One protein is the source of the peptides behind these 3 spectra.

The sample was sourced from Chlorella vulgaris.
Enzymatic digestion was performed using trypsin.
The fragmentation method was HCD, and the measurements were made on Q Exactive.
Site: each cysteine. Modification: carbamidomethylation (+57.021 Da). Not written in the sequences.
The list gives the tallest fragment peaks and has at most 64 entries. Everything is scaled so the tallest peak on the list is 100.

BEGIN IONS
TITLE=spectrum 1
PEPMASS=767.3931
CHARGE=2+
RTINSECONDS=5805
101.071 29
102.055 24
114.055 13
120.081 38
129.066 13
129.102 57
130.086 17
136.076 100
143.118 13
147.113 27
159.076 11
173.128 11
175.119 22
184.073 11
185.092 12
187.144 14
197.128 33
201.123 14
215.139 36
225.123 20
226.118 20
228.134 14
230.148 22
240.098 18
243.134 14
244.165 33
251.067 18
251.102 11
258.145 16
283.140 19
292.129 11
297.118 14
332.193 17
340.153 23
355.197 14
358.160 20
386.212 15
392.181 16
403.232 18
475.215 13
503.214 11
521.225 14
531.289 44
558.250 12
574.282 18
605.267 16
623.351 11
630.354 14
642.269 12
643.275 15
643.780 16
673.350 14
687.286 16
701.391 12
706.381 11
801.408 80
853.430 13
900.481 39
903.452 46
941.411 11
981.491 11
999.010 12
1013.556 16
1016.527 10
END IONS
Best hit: ELDYLVGAVSNEPK
Conf.: 0.99
Explained peaks: 102.055 a(1); 129.102 y(1)-H2O; 130.086 y(1)-NH3; 136.076 imm(Y); 147.113 y(1); 215.139 a(2); 225.123 b(2)-H2O; 228.134 VGA internal; 243.134 b(2); 244.165 y(2); 258.145 AVS internal; 340.153 b(3)-H2O; 355.197 y(3)-H2O; 358.160 b(3); 392.181 LDY internal; 503.214 b(4)-H2O; 521.225 b(4); 574.282 y(5); 673.350 y(6); 801.408 y(8); 900.481 y(9); 1013.556 y(10)

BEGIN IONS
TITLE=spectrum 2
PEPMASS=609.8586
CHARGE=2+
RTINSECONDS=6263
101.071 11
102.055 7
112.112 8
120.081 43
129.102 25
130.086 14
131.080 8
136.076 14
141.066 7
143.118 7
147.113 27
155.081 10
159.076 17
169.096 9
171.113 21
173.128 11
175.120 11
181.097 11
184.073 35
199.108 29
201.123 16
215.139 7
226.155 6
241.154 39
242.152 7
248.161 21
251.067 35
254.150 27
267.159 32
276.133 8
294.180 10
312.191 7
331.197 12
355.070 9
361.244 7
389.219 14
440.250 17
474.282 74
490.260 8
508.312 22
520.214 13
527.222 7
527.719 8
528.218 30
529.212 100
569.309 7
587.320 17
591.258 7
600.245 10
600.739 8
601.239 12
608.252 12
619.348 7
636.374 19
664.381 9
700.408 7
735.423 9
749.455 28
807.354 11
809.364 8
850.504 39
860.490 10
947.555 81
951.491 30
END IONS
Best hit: ASLPTIQFLTK
Conf.: 0.99
Explained peaks: 101.071 imm(Q); 120.081 imm(F); 129.102 y(1)-H2O; 130.086 y(1)-NH3; 131.080 a(2); 141.066 b(2)-H2O; 147.113 y(1); 159.076 b(2); 248.161 y(2); 254.150 b(3)-H2O; 294.180 LPT-H2O internal; 312.191 LPT internal; 361.244 y(3); 389.219 IQF internal; 440.250 PTIQ internal; 474.282 y(8)²⁺; 508.312 y(4); 587.320 PTIQF internal; 619.348 y(5)-NH3; 636.374 y(5); 749.455 y(6); 850.504 y(7); 947.555 y(8)

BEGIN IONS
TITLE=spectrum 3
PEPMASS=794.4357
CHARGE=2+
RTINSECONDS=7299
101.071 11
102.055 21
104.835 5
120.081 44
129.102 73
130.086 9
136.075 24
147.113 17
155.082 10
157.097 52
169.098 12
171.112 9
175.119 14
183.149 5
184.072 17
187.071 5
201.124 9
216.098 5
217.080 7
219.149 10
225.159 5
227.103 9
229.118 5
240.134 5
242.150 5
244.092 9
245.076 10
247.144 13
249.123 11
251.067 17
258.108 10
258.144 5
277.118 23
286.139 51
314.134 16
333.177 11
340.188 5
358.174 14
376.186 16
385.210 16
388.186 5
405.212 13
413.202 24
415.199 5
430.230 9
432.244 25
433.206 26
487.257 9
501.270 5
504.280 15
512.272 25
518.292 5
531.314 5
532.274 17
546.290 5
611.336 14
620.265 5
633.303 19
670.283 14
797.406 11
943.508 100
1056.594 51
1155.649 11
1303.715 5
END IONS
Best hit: GVEFVLPTDVVVADK
Conf.: 0.99
Explained peaks: 102.055 imm(E); 120.081 imm(F); 129.102 a(2); 130.086 y(1)-NH3; 147.113 y(1); 157.097 b(2); 171.112 VA internal; 187.071 AD internal; 201.124 VE-CO internal; 217.080 TD internal; 219.149 FV-CO internal; 229.118 VE internal; 247.144 FV internal; 249.123 EF-CO internal; 258.144 a(3); 277.118 EF internal; 286.139 b(3); 314.134 PTD internal; 333.177 y(3); 358.174 VEF-H2O internal; 376.186 VEF internal; 385.210 VVAD internal; 405.212 a(4); 413.202 PTDV internal; 415.199 b(4)-H2O; 432.244 y(4); 433.206 b(4); 504.280 a(5); 512.272 PTDVV internal; 531.314 y(5); 532.274 b(5); 611.336 PTDVVV internal; 943.508 y(9); 1056.594 y(10); 1155.649 y(11)

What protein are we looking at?
Phosphoglycerate kinase (D9Q98_003225, A0A9D4TS37).

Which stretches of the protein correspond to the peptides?
ASLPTIQFLTK (44-54), ELDYLVGAVSNEPK (179-192), GVEFVLPTDVVVADK (263-277).

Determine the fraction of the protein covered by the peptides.
A total of 40 of 403 residues (10%).